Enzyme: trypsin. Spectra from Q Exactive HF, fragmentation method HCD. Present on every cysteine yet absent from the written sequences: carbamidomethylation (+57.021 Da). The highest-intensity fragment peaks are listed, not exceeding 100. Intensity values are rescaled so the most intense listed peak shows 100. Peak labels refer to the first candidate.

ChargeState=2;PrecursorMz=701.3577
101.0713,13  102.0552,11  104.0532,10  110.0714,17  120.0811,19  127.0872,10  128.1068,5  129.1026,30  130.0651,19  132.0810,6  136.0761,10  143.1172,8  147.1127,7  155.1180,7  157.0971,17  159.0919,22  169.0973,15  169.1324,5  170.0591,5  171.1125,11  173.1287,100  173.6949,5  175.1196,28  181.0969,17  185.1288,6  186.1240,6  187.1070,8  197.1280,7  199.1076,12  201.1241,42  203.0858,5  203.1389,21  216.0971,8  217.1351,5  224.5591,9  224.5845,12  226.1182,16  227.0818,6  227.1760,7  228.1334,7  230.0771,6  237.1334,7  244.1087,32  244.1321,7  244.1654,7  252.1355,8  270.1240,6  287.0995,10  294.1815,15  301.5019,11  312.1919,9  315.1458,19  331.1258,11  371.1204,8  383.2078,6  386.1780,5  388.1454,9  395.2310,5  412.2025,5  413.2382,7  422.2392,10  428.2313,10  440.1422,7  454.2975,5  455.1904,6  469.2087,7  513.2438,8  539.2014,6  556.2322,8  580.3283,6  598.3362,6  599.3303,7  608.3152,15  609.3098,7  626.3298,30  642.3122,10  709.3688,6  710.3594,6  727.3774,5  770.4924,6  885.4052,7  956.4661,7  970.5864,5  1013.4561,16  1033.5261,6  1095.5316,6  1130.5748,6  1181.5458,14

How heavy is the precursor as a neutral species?
Mass (neutral) 1400.701 Da, computed as (m/z − 1.00728) × 2.

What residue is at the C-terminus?
Alanine, written A.

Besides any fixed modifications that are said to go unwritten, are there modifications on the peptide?
None to report.

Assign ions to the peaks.
159.0919 imm W, 185.1288 y2-H2O, 203.1389 y2, 226.1182 GAP internal, 244.1087 b2, 287.0995 NDG internal, 294.1815 PTI-H2O internal, 312.1919 PTI internal, 315.1458 b3, 331.1258 TND internal, 388.1454 TNDG internal, 412.2025 b4, 413.2382 PTIT internal, 513.2438 b5, 598.3362 a6, 608.3152 b6-H2O, 626.3298 b6, 642.3122 PTITND internal, 709.3688 b7-H2O, 727.3774 b7, 1013.4561 b10, 1181.5458 b12-H2O

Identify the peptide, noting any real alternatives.
WGAPTITNDGVSIA
Match confidence: 99%

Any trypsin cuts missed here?
No site was missed.